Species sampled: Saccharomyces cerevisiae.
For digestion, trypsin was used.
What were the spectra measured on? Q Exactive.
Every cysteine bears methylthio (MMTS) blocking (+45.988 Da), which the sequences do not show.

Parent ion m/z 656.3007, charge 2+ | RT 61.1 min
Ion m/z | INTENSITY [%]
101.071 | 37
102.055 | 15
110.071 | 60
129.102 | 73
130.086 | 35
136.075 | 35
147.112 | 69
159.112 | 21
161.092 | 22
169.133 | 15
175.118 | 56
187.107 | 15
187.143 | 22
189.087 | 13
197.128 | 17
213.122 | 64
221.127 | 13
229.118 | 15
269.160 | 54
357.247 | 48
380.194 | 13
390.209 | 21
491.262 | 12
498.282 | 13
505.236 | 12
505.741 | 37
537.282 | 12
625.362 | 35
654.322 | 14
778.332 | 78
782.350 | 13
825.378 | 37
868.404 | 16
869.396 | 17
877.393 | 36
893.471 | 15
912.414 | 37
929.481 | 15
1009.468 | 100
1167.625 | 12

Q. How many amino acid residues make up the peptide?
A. The peptide is 12 residues long.

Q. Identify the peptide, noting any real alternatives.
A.
1) TSNPSGNYTGWK (secure, 99%)

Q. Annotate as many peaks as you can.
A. [(147.112, "y1"), (390.209, "y3"), (491.262, "y4"), (654.322, "y5"), (825.378, "y7"), (912.414, "y8"), (1009.468, "y9"), (505.236, "y9^2+"), (189.087, "b2"), (129.102, "y1-18"), (130.086, "y1-17"), (161.092, "a2"), (136.075, "imm. Y")]

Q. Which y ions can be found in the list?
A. y1, y3, y4, y5, y7, y8 and y9.